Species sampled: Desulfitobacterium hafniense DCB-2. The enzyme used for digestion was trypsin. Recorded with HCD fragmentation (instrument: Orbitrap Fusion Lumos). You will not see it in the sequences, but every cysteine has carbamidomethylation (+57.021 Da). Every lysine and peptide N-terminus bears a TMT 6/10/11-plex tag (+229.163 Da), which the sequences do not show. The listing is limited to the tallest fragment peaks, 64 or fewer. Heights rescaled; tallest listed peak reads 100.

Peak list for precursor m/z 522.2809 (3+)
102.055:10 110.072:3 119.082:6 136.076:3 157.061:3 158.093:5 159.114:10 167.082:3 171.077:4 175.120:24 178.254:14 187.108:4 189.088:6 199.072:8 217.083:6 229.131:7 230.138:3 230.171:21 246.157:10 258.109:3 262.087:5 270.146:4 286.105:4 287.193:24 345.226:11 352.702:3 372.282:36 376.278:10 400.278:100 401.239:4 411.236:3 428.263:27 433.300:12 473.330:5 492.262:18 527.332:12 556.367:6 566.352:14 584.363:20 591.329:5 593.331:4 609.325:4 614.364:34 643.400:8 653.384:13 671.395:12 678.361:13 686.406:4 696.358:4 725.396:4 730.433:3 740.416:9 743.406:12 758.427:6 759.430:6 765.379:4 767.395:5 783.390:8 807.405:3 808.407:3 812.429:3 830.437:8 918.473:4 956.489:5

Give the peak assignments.
102.055: imm. E; 158.093: y1-NH3; 159.114: internal SV-CO; 175.120: y1; 187.108: internal SV; 189.088: internal SE-CO; 199.072: internal SE-H2O; 217.083: internal SE; 229.131: y2-NH3; 230.171: intact tag; 246.157: y2; 287.193: b1; 345.226: y3; 372.282: a2; 400.278: b2; 428.263: y4-CH4SO; 492.262: y4; 527.332: y5-CH4SO; 556.367: a4; 566.352: b4-H2O; 584.363: b4; 591.329: y5; 614.364: y6-CH4SO; 643.400: a5; 653.384: b5-H2O; 671.395: b5; 678.361: y6; 730.433: a6; 740.416: b6-H2O; 743.406: y7-CH4SO; 758.427: b6; 807.405: y7; 830.437: y8-CH4SO; 956.489: b8-H2O

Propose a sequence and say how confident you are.
GIPSSSESVM[Oxidation]VAR 99%

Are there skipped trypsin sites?
The peptide contains none.

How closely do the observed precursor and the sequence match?
theoretical_mz=522.2783; error=+5.1 ppm.

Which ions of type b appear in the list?
b1, b2, b4, b5 and b6.

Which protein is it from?
Dihydroorotase (pyrC, B8FT12), residues 212 to 224.